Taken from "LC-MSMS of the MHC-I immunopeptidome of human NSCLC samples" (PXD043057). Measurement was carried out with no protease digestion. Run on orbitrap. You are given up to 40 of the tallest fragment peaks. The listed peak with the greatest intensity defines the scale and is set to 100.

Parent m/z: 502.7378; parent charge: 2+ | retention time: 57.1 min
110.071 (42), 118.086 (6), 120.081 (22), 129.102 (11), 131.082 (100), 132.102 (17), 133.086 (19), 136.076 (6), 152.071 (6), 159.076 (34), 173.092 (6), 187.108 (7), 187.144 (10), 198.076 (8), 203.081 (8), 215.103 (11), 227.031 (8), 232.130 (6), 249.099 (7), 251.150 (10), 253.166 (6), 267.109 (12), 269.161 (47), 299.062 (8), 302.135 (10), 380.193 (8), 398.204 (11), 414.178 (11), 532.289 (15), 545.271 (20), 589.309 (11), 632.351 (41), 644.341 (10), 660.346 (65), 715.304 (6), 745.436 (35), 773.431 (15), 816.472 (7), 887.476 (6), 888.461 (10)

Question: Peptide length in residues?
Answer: Peptide length = 9 residues.

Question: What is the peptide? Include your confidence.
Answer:
1) SASDVFEHL: high

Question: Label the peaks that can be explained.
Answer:
ion	m/z
y1	132.102
y2	269.161
y3	398.204
y4	545.271
y5	644.341
b2	159.076
y2-H2O	251.150
y3-H2O	380.193
a2	131.082
DV-CO internal	187.108
DV internal	215.103
EH-H2O internal	249.099
EH internal	267.109
SDV internal	302.135
FEH internal	414.178
immonium H	110.071
immonium F	120.081

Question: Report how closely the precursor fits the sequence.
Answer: A theoretical m/z of 502.7378 puts the error at 0.0 ppm.

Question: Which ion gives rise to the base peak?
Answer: At m/z 131.082 the ion is a2, which denotes the first 2 residues (SA), charge 1+, minus CO.